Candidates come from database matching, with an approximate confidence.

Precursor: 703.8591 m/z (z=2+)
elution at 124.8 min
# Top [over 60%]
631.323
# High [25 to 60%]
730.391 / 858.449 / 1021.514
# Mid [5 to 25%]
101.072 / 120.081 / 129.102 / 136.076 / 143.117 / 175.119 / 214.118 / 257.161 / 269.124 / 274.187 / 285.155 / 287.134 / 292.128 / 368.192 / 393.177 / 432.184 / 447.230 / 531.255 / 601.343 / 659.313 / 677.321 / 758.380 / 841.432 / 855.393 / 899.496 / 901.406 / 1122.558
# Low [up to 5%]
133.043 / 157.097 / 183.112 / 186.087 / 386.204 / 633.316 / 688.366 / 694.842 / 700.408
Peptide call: VGGATYQVPMEVR
Confidence in the match: 99%
Formula: C61H99N17O19S
Precursor error: +0.9 ppm
Bond coverage: 9 of 12
Measured neutral mass: 1405.704 Da
Fragment annotation: 175.119: y1, 274.187: y2, 631.323: y5, 730.391: y6, 858.449: y7, 1021.514: y8, 1122.558: y9, 157.097: b2, 214.118: b3, 285.155: b4, 386.204: b5, 677.321: b7, 257.161: y2-NH3, 368.192: b5-H2O, 531.255: b6-H2O, 659.313: b7-H2O, 758.380: b8-H2O, 129.102: a2, 186.087: internal GGA, 287.134: internal GGAT, 292.128: internal YQ, 393.177: internal TYQ, 101.072: imm. Q, 136.076: imm. Y

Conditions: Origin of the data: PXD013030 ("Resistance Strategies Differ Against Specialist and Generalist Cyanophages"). Conditions of this sample: organism: Synechococcus; treatment: cyanophage infection. The proteins had been digested by trypsin. MS/MS on Q Exactive, fragmentation by HCD.